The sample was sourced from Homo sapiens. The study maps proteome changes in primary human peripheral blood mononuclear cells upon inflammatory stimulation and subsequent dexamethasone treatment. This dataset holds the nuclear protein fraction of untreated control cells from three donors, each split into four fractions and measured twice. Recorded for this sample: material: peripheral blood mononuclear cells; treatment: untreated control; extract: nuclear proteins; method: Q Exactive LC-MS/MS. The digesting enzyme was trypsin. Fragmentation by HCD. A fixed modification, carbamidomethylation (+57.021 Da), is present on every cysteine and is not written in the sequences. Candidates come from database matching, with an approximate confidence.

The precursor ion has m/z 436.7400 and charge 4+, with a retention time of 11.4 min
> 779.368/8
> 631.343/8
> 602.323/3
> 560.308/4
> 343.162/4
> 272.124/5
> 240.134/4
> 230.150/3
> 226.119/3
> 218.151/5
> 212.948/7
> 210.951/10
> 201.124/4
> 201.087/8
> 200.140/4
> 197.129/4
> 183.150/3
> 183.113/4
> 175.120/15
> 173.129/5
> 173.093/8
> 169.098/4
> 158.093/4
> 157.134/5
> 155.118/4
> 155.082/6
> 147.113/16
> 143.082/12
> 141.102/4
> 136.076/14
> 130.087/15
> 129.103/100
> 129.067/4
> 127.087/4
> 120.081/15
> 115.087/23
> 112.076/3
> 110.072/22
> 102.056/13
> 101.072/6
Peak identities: 129.103 = y1-18; 115.087 = a2; 147.113 = y1; 130.087 = y1-17; 102.056 = Imm-E; 143.082 = b2; 631.343 = y7; 218.151 = y2; 272.124 = b3; 560.308 = y6; 200.140 = y2-18; 201.124 = y2-17; 343.162 = b4
Match: AAEAAKAAEATKAAEAAAK
ID confidence: good
Mods: none; Formula: C73H126N22O27; Calculated monoisotopic mass: 1742.9163 Da; Error: +8.4 ppm; Matched intensity: 54%; Cleavages seen: 7 of 18; Protein match: Cyclin-dependent kinase 13 (CDK13, Q14004); Precursor neutral mass: 1742.931 Da; Order taken from the database: A5-K12, A14-A17